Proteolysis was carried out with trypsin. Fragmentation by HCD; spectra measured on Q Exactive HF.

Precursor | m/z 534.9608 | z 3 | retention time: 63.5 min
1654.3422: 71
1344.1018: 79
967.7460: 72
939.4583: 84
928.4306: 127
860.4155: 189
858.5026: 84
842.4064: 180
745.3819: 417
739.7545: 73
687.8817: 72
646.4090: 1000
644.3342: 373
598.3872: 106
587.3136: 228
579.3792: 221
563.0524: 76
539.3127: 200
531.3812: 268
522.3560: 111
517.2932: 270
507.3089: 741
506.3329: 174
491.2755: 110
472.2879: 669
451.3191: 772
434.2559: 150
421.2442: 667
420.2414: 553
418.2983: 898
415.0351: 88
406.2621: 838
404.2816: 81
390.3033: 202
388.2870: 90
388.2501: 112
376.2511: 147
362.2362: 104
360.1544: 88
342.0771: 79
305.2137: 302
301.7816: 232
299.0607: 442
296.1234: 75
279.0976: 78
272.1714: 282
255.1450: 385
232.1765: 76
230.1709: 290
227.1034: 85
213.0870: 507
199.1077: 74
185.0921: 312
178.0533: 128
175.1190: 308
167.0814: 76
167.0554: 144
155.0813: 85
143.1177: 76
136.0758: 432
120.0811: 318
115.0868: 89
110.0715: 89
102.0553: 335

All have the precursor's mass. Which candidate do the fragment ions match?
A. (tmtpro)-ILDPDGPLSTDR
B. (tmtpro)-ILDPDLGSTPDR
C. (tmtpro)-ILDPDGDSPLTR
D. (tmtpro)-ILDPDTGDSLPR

Answer: D

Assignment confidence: 0.99
Peak identities:
y1 175.1190
y2 272.1714
y4 472.2879
y5 587.3136
y6 644.3342
y7 745.3819
y8 860.4155
b1 418.2983
b2 531.3812
b3 646.4090
y2-NH3 255.1450
y8-H2O 842.4064
y9-H2O 939.4583
a1 390.3033
tag ion 305.2137